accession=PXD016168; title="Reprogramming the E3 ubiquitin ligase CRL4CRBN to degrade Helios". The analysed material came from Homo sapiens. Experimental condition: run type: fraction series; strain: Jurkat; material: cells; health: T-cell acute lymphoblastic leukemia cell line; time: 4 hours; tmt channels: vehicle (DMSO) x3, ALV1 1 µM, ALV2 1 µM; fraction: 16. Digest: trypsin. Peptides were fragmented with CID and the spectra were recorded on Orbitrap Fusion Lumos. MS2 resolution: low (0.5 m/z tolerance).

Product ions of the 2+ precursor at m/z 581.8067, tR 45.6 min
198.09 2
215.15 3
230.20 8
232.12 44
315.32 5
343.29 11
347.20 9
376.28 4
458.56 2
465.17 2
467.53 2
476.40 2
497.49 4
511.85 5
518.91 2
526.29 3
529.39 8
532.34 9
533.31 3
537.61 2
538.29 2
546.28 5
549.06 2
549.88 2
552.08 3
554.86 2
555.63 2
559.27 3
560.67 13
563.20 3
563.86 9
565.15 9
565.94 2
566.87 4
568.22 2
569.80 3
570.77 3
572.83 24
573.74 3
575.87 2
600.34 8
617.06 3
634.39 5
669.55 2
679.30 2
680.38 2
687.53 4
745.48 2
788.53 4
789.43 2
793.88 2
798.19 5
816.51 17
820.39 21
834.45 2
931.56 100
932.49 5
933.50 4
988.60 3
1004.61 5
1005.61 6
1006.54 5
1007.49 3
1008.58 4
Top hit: [+229.1629]-IWASEDGR (leaning) or [+229.1629]-IWATDDGR (doubtful)
Peak identities (first sequence): 215.15 y2-NH3, 232.12 y2, 315.32 a1, 343.29 b1, 347.20 y3, 529.39 b2, 546.28 y5-NH3, 563.20 y5, 572.83 precursor-H2O++, 600.34 b3, 634.39 y6, 687.53 b4, 788.53 a5, 816.51 b5, 820.39 y7, 931.56 b6, 932.49 b6 M+1, 988.60 b7